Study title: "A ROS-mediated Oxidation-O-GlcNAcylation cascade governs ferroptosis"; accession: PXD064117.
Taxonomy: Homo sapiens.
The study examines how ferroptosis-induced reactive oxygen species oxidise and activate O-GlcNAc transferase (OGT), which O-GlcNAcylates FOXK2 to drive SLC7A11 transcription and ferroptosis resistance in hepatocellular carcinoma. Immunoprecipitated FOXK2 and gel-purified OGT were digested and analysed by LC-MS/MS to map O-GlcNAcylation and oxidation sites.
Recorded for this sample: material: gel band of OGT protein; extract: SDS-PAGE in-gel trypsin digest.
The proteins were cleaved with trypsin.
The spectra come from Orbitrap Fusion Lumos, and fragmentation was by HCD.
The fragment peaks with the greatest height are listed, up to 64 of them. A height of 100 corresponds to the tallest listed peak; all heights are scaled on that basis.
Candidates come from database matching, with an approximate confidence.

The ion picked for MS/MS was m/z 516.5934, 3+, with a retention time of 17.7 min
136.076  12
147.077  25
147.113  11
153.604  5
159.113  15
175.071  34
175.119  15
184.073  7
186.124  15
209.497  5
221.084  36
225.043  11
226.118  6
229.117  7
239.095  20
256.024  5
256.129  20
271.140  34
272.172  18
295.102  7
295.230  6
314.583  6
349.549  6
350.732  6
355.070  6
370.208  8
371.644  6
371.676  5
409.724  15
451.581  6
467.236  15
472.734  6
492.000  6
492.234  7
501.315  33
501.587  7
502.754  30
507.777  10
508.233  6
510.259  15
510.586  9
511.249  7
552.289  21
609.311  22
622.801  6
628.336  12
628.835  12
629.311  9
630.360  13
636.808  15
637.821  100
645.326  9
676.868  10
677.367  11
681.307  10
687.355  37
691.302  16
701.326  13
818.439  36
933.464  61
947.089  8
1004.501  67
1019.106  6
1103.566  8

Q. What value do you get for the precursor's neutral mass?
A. Subtract 1.00728 from the m/z and multiply the result by 3: 1546.758 Da.

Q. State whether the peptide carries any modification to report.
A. Negative.

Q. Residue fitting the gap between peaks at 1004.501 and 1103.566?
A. The spacing of 99.065 matches valine (V), whose residue mass is 99.068.

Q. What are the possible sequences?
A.
1. SSVGNVADSTEPTKR - confident, 99%

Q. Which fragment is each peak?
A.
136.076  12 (n/a)
147.077  25 (a2)
147.113  11 (n/a)
153.604  5 (n/a)
159.113  15 (n/a)
175.071  34 (b2)
175.119  15 (y1)
184.073  7 (n/a)
186.124  15 (n/a)
209.497  5 (n/a)
221.084  36 (n/a)
225.043  11 (n/a)
226.118  6 (n/a)
229.117  7 (n/a)
239.095  20 (n/a)
256.024  5 (n/a)
256.129  20 (b3-18)
271.140  34 (int VGN)
272.172  18 (n/a)
295.102  7 (n/a)
295.230  6 (n/a)
314.583  6 (n/a)
349.549  6 (n/a)
350.732  6 (n/a)
355.070  6 (n/a)
370.208  8 (int VGNV)
371.644  6 (n/a)
371.676  5 (n/a)
409.724  15 (y7^2)
451.581  6 (n/a)
467.236  15 (y8^2)
472.734  6 (n/a)
492.000  6 (n/a)
492.234  7 (n/a)
501.315  33 (y4)
501.587  7 (n/a)
502.754  30 (y9^2)
507.777  10 (n/a)
508.233  6 (n/a)
510.259  15 (n/a)
510.586  9 (precursor-18^3)
511.249  7 (n/a)
552.289  21 (y10^2)
609.311  22 (y11^2)
622.801  6 (n/a)
628.336  12 (n/a)
628.835  12 (n/a)
629.311  9 (y12-17^2)
630.360  13 (y5)
636.808  15 (n/a)
637.821  100 (y12^2)
645.326  9 (n/a)
676.868  10 (n/a)
677.367  11 (n/a)
681.307  10 (n/a)
687.355  37 (y13^2)
691.302  16 (n/a)
701.326  13 (n/a)
818.439  36 (y7)
933.464  61 (y8)
947.089  8 (n/a)
1004.501  67 (y9)
1019.106  6 (n/a)
1103.566  8 (y10)

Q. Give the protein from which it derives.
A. UDP-N-acetylglucosamine--peptide N-acetylglucosaminyltransferase 110 kDa subunit (OGT, O15294), residues 3 to 17.